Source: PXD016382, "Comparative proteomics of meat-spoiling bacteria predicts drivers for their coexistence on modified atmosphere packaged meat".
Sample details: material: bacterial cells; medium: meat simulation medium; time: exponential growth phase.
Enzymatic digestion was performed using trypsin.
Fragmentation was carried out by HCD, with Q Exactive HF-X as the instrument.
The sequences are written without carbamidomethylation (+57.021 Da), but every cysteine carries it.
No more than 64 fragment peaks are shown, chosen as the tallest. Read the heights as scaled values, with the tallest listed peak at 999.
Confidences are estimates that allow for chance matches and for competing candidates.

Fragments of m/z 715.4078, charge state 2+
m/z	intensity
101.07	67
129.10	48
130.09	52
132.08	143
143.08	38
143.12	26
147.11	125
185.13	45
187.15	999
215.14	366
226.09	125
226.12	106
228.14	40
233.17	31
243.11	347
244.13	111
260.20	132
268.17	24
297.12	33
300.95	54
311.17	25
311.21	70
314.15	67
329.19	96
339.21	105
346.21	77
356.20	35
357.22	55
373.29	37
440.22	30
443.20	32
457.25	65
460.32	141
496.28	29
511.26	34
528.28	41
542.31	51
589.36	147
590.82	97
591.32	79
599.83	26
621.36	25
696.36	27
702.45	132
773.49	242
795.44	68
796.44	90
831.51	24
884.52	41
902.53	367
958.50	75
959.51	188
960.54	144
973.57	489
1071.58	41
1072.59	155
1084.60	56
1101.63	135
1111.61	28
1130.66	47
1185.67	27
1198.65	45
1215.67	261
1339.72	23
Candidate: TLNQAEALESILK (0.99)
Mods: none | Chemical formula: C62H108N16O22 | Calculated mass: 1428.7824 Da | Taxon: Carnobacterium divergens | Precursor neutral mass: 1428.801 Da
Explained peaks:
101.07	67	imm(Q)
129.10	48	y1-H2O
130.09	52	y1-NH3
132.08	143	none
143.08	38	none
143.12	26	none
147.11	125	y1
185.13	45	internal AL
187.15	999	a2
215.14	366	b2
226.09	125	none
226.12	106	none
228.14	40	internal LN
233.17	31	none
243.11	347	internal NQ
244.13	111	none
260.20	132	y2
268.17	24	none
297.12	33	none
300.95	54	none
311.17	25	b3-H2O
311.21	70	none
314.15	67	none
329.19	96	b3
339.21	105	none
346.21	77	none
356.20	35	internal LNQ
357.22	55	none
373.29	37	y3
440.22	30	b4-NH3
443.20	32	internal NQAE
457.25	65	b4
460.32	141	y4
496.28	29	none
511.26	34	b5-NH3
528.28	41	b5
542.31	51	y10-H2O++
589.36	147	y5
590.82	97	none
591.32	79	none
599.83	26	y11-NH3++
621.36	25	none
696.36	27	none
702.45	132	y6
773.49	242	y7
795.44	68	none
796.44	90	none
831.51	24	none
884.52	41	y8-H2O
902.53	367	y8
958.50	75	none
959.51	188	none
960.54	144	none
973.57	489	y9
1071.58	41	none
1072.59	155	none
1084.60	56	y10-NH3
1101.63	135	y10
1111.61	28	none
1130.66	47	none
1185.67	27	none
1198.65	45	y11-NH3
1215.67	261	y11
1339.72	23	none
Probable second peptide in the scan: AATILYSSFDVIK [z=2] - 143.08 -> b2, 244.13 -> b3, 357.22 -> b4, 795.44 -> y7, 958.50 -> y8, 1071.58 -> y9